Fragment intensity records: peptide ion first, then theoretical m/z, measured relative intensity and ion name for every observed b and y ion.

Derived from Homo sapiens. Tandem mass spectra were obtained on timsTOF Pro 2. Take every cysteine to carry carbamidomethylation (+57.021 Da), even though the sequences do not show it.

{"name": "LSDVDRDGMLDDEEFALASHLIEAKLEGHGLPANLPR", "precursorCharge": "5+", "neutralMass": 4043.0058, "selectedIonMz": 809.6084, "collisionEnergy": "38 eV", "mzs": [334.1979, 495.2215, 570.3358, 666.7905, 667.3886, 686.3468, 780.4727, 837.4941, 857.9836, 974.5530, 983.0551, 989.4357, 1102.5198, 1154.1503, 1165.5339, 1217.5466, 1273.7012, 1332.5736], "intensities": [2856, 8130, 1208, 5054, 8130, 4614, 10000, 1428, 4834, 2856, 3076, 2417, 2966, 2966, 2417, 2637, 1208, 4175], "annotation": ["y6 2+", "b9 2+", "y5", "b12 2+", "y6", "b6", "y7", "y8", "y16 2+", "y9", "y18 2+", "b9", "b10", "y22 2+", "b21 2+", "b11", "y12", "b12"]}

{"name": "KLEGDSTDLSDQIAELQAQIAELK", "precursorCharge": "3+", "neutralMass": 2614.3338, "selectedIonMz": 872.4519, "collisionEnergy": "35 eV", "mzs": [260.1969, 371.2289, 389.2395, 428.2504, 460.2766, 480.2376, 507.3031, 523.7537, 543.2773, 571.8244, 573.3607, 581.2672, 607.3430, 645.2964, 701.4192, 701.8384, 737.3570, 772.4564, 785.4278, 801.8783, 846.3840, 858.4203, 885.4858, 900.5149, 922.4496, 957.9682, 959.4680, 1013.5990, 1021.9975, 1046.5000, 1078.5396, 1114.0581, 1142.6416, 1161.5270, 1178.5793, 1213.6787, 1289.5856, 1326.7627, 1402.6697], "intensities": [2358, 1887, 5474, 1887, 4622, 4434, 2642, 4246, 2264, 6602, 8018, 3774, 3962, 1038, 6226, 10000, 4150, 5942, 1981, 8960, 2452, 4150, 1038, 5376, 1132, 3020, 1038, 3774, 3491, 3208, 6133, 4058, 4434, 2264, 4341, 3491, 4905, 2264, 4058], "annotation": ["y2", "b3", "y3", "b4", "y4", "b9 2+", "y9 2+", "b10 2+", "b5", "y10 2+", "y5", "b11 2+", "y11 2+", "b12 2+", "y6", "b13 2+", "b14 2+", "y7", "y14 2+", "b15 2+", "b8", "b16 2+", "y16 2+", "y8", "b17 2+", "b18 2+", "b9", "y9", "b19 2+", "b10", "b20 2+", "b21 2+", "y10", "b11", "b22 2+", "y11", "b12", "y12", "b13"]}

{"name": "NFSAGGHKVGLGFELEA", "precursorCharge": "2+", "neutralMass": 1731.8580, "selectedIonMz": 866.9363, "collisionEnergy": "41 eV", "mzs": [262.1186, 349.1506, 461.2242, 477.2092, 608.2926, 665.3141, 671.2896, 898.4530, 1062.5830, 1068.5585, 1125.5800, 1256.6633, 1272.6484, 1313.6848, 1384.7219, 1401.6909], "intensities": [8569, 5894, 3750, 3750, 2322, 10000, 9106, 3928, 8931, 3928, 2142, 5713, 1964, 3750, 9106, 1964], "annotation": ["b2", "b3", "y4", "b5", "y5", "y6", "b7", "b9", "y10", "b11", "b12", "y12", "b13", "y13", "y14", "b14"]}

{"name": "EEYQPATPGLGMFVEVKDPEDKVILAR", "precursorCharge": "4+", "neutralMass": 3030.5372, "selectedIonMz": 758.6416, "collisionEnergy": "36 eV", "mzs": [259.0925, 350.2474, 359.2401, 422.1558, 472.3242, 520.8086, 550.2144, 571.3926, 578.3220, 642.3695, 691.9037, 699.4875, 756.4250, 814.5145, 819.3519, 879.4935, 945.0137, 973.5244, 1030.0664, 1040.6099, 1058.5771, 1107.1035, 1155.6368, 1157.6274, 1193.1460, 1241.6724, 1280.6174, 1283.7318, 1382.8002, 1511.8428], "intensities": [6362, 2242, 2605, 3152, 667, 10000, 5396, 4727, 5396, 2061, 4607, 3091, 1273, 1455, 1394, 1818, 2849, 2666, 728, 4304, 2424, 5757, 1697, 3152, 1212, 3030, 606, 667, 1333, 1758], "annotation": ["b2", "y6 2+", "y3", "b3", "y4", "y9 2+", "b4", "y5", "y10 2+", "y11 2+", "y12 2+", "y6", "y13 2+", "y7", "b7", "y15 2+", "y16 2+", "y17 2+", "y18 2+", "y9", "y19 2+", "y20 2+", "y10", "y21 2+", "y22 2+", "y23 2+", "b23 2+", "y11", "y12", "y13"]}